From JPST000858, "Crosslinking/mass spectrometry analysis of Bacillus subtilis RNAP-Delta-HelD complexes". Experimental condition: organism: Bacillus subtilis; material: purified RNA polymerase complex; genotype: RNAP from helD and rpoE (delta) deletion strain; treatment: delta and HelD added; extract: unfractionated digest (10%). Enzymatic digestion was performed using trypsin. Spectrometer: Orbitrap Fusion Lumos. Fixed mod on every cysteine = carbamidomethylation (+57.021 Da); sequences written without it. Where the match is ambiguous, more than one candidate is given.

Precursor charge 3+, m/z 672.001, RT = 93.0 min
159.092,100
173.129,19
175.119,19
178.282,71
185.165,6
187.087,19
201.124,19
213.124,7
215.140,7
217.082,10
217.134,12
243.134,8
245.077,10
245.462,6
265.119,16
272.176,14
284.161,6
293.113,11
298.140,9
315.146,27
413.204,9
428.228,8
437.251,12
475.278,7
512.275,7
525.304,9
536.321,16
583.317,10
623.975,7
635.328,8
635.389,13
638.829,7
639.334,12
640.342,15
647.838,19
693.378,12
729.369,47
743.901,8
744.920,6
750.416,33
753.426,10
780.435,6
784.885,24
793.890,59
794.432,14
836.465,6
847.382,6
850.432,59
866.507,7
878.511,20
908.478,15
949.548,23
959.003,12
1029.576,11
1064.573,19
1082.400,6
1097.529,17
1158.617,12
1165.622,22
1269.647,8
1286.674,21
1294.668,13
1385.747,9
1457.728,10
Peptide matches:
- GAWLEYETDAKDVVYVR, 99%
Calculated mass: 2012.9844 Da; Explained intensity: 58%; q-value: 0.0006; Observed mass: 2012.981 Da; Order taken from the database: G1-W3, Y15-V16
Interpreted peaks: 175.12 -> y1 | 437.25 -> y3 | 536.32 -> y4 | 635.39 -> y5 | 750.42 -> y6 | 878.51 -> y7 | 949.55 -> y8 | 475.28 -> y8++ | 1064.57 -> y9 | 1165.62 -> y10 | 583.32 -> y10++ | 1294.67 -> y11 | 647.84 -> y11++ | 1457.73 -> y12 | 729.37 -> y12++ | 793.89 -> y13++ | 850.43 -> y14++ | 315.15 -> b3 | 428.23 -> b4 | 638.83 -> y11-H2O++ | 784.89 -> y13-H2O++ | 215.14 -> internal LE-CO | 217.08 -> internal TD | 243.13 -> internal LE | 265.12 -> internal EY-CO | 293.11 -> internal EY | 159.09 -> immonium W